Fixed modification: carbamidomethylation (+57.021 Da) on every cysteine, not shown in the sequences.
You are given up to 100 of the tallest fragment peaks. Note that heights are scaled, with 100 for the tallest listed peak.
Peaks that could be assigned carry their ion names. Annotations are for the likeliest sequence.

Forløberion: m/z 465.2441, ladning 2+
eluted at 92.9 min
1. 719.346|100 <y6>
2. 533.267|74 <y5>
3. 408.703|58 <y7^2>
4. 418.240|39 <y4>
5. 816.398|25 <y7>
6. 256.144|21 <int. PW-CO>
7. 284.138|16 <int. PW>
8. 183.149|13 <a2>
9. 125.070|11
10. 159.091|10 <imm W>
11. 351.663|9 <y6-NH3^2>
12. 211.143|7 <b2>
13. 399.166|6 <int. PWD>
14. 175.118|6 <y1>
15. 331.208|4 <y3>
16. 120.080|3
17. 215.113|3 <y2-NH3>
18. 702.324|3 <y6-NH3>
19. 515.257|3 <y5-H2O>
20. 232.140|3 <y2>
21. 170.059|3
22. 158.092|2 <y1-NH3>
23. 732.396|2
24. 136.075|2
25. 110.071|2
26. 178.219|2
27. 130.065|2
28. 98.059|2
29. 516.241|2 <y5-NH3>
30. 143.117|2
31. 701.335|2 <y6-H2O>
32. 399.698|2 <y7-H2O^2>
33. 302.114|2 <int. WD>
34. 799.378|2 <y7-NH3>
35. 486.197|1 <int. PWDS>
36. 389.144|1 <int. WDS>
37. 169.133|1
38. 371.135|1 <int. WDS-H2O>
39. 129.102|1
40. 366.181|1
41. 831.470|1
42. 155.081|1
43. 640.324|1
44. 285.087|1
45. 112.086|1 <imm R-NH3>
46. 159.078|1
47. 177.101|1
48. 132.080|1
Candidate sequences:
#1 LPWDSVGR (99%)
Chemical formula: C42H64N12O12; Source protein: Hydroxymethylglutaryl-CoA synthase, mitochondrial (HMGCS2, P54868); Position in protein: 119-126; Measured neutral mass: 928.474 Da

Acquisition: The sample originates from Homo sapiens. Sample conditions: material: retinal pigment epithelium, organelle-enriched fraction; clinical group: early AMD (Minnesota Grading System stage 2). The proteins had been digested by trypsin. Spectrometer: Orbitrap Fusion Lumos.